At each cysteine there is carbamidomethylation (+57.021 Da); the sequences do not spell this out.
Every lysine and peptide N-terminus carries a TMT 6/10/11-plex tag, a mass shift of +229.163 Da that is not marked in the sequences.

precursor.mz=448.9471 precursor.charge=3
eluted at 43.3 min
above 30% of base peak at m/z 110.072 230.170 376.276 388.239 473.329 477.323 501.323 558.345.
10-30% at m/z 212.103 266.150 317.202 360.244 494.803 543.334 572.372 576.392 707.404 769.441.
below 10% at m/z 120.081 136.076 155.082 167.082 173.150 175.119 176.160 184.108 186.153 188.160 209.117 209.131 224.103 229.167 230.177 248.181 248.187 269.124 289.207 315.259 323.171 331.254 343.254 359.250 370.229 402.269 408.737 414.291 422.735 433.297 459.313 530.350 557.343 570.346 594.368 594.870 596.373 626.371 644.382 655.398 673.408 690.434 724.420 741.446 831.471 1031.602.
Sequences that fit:
* SALGPNVTK	firm, 99%
Modifications: only the fixed ones
Molecular formula: C54[13C]8H107N13[15N]2O17
Calculated mass: 1343.8178 Da
Bonds covered: 8 of 8
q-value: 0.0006
Protein's organism: Homo sapiens
Neutral mass: 1343.819 Da
Peak assignments: int. GP 155.08, int. PN-CO 184.11, int. PN 212.10, cleaved tag 230.17, int. GPN 269.12, a1 289.21, b1 317.20, y1-NH3 359.25, a2 360.24, b2-H2O 370.23, y1 376.28, b2 388.24, y2-H2O 459.31, a3 473.33, y2 477.32, b3 501.32, a4 530.35, b4 558.35, y3 576.39, b5 655.40, y4-NH3 673.41, y4 690.43, a6 741.45, b6 769.44

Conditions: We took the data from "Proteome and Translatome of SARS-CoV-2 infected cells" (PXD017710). Material from Homo sapiens was analysed. Sample conditions: run type: fraction series; material: cells; fraction: 6. enzyme=trypsin. Instrument: Q Exactive HF (fragmentation by HCD).